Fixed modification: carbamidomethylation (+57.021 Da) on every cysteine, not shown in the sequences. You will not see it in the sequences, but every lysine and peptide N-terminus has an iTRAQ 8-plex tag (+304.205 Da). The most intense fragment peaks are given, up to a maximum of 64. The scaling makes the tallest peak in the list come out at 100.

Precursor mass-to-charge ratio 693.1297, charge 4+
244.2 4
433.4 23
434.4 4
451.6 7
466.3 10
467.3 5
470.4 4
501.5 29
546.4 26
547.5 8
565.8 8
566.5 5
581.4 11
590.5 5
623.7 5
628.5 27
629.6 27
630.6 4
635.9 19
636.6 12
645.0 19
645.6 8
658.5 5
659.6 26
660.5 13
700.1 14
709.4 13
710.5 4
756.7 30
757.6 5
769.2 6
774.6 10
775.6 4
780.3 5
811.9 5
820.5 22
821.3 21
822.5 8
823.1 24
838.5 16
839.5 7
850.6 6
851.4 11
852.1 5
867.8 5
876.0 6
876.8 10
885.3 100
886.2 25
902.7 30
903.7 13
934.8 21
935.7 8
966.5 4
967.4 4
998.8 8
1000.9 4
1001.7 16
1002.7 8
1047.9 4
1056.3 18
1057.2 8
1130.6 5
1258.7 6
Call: QLLDQVEQIQKEQDYQR 99%
Modified residues: only the fixed ones | Bond coverage: 14 of 16 | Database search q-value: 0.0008 | Order not shown by the fragments: Y15-R17
Assignments:
  885.3 y11++
  902.7 b5
  756.7 y9++
  501.5 b6++
  659.6 b3
  546.4 b2
  433.4 b1
  820.5 y10++ or y6-H2O
  934.8 y12++
  635.9 y7++
  1056.3 y14++
  838.5 y6
  1001.7 b6
  700.1 y8++
  660.5 b3 M+1
  709.4 y5
  903.7 b5 M+1
  581.4 y4
  466.3 y3
  774.6 b4
  1002.7 b6 M+1
  998.8 y13++
  547.5 b2 M+1
  839.5 y6 M+1
  1258.7 b8
  1130.6 b7
  434.4 b1 M+1
  775.6 b4 M+1
  710.5 y5 M+1

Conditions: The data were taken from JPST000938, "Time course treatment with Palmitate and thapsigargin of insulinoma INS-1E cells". Material from Rattus rattus was analysed. The sample: material: INS-1E insulinoma cells; strain: INS-1E. Protease for the digest: trypsin. The instrument was LTQ Orbitrap Velos, and the fragmentation method was CID. Fragment m/z values are accurate only to about 0.5.